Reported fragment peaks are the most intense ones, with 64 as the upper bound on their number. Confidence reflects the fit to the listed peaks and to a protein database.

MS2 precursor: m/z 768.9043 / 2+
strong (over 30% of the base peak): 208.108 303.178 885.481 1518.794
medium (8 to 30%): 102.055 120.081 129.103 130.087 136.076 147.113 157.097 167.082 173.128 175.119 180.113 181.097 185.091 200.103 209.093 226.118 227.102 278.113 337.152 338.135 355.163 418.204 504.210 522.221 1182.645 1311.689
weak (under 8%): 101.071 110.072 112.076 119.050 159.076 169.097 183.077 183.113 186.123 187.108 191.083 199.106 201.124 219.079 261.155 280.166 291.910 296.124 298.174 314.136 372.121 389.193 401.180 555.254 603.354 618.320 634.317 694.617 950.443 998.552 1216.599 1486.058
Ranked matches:
  QPEPSLPAVTVN[Deamidated]GAR - 0.99
Modifications: deamidation on N12; Precursor mass error: -0.2 ppm; Explained intensity: 65%; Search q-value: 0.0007
Interpreted peaks: 175.12 y1; 303.18 y3; 418.20 y4; 618.32 y6; 885.48 y9; 998.55 y10; 1182.65 y12; 1311.69 y13; 226.12 b2; 355.16 b3; 401.18 y4-NH3; 208.11 b2-H2O; 209.09 b2-NH3; 337.15 b3-H2O; 338.14 b3-NH3; 522.22 b5-NH3; 634.32 b6-H2O; 101.07 a1; 157.10 int(PS-CO); 167.08 int(PS-H2O); 169.10 int(PA); 173.13 int(SL-CO); 183.11 int(SL-H2O); 185.09 int(PS); 199.11 int(PE-CO); 201.12 int(SL); 227.10 int(PE); 280.17 int(PSL-H2O); 296.12 int(EPS-H2O); 298.17 int(PSL); 314.14 int(EPS); 102.06 imm(E)

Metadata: Organism(s): Cupriavidus necator H16. Recorded for this sample: strain: Re2058/pCB113 (derived from H16); material: promoter pull-down eluate from crude protein extract; medium: mineral salts medium with canola oil and urea; treatment: promoter DNA pull-down. Protease used: trypsin. Which instrument? Q Exactive HF. Fragments with a clear isotope pattern were recalculated as singly charged ions.